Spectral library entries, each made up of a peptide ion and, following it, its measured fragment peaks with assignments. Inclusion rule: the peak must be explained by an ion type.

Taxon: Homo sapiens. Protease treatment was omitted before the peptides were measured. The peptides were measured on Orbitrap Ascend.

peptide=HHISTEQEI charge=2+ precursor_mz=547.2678
110.07  11 [imm H]
132.10  12 [y1]
201.12  5 [int. IS]
213.09  5 [int. TE-H2O]
231.10  12 [int. TE]
240.10  10 [int. EQ-H2O]
243.13  37 [y2-H2O]
258.11  9 [int. EQ]
275.13  33 [b2]
370.20  21 [b3-H2O]
371.20  6 [y3-H2O]
388.21  18 [b3]
457.23  4 [b4-H2O]
475.24  10 [b4]
481.72  13 [b8^2]
558.28  13 [b5-H2O]
576.29  8 [b5]
687.32  21 [b6-H2O]
705.33  64 [b6]
815.38  14 [b7-H2O]
833.39  100 [b7]
945.41  16 [b8-NH3]
962.43  40 [b8]
Confidence: 99%

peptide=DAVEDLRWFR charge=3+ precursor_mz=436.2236
158.09  1 [y1-NH3]
159.08  20 [a2]
175.12  5 [y1]
187.07  5 [b2]
201.12  3 [int. VE-CO]
229.12  2 [int. VE]
322.19  2 [y2]
332.69  2 [y4^2]
344.15  1 [int. VED]
508.27  4 [y3]
647.34  3 [y4-NH3]
777.45  78 [y5]
875.45  5 [y6-NH3]
892.48  10 [y6]
1003.51  12 [y7-H2O]
1004.50  3 [y7-NH3]
1021.52  52 [y7]
1120.59  100 [y8]
1191.63  8 [y9]
Confidence: 99%

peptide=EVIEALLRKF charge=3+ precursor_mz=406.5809
120.08  28 [imm F]
173.09  5 [int. EA-CO]
183.08  3 [int. EA-H2O]
201.09  3 [int. EA]
201.12  17 [a2]
211.11  2 [b2-H2O]
215.14  20 [int. IE-CO]
229.12  2 [b2]
243.13  15 [int. IE]
282.19  2 [y4^2]
285.20  3 [int. RK]
294.18  2 [y2]
314.17  6 [int. IEA]
330.54  2 [y8^3]
398.29  5 [int. LRK]
433.26  2 [y3-NH3]
450.28  11 [y3]
454.31  2 [int. ALLR]
511.37  3 [int. LLRK]
546.34  2 [y4-NH3]
563.37  36 [y4]
676.45  45 [y5]
747.49  100 [y6]
858.52  92 [y7-H2O]
876.53  72 [y7]
989.62  29 [y8]
Confidence: 99%